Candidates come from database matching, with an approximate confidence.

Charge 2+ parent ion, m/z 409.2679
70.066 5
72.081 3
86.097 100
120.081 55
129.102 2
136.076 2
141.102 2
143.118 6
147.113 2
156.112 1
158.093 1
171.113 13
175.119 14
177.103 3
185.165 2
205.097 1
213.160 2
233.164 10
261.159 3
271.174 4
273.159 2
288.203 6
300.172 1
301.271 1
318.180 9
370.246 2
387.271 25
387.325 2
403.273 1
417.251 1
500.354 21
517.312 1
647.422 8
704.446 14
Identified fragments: 175.119 [y_1 +R], 288.203 [y_2 +L], 387.271 [y_3 +V], 500.354 [y_4 +L], 647.422 [y_5 +F], 704.446 [y_6 +G], 171.113 [b_2 +LG], 318.180 [b_3 +F], 158.093 [y_1-NH3], 271.174 [y_2-NH3], 370.246 [y_3-NH3], 300.172 [b_3-H2O], 143.118 [a_2], 177.103 [int. GF-CO], 185.165 [int. LV-CO], 205.097 [int. GF], 213.160 [int. LV], 233.164 [int. FL-CO], 261.159 [int. FL], 417.251 [int. GFLV], 72.081 [immonium V], 86.097 [immonium L/I], 120.081 [immonium F]
Suggested sequence: LGFLVLR
Match probability: 0.99
Theoretical neutral mass: 816.5222 Da | Precursor mass error: -1.1 ppm | Cleavages seen: 6 of 6 | Observed mass: 816.521 Da

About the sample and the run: Experimental condition: method: Q Exactive HF. The proteins were cleaved with trypsin. Fragmentation was carried out by HCD.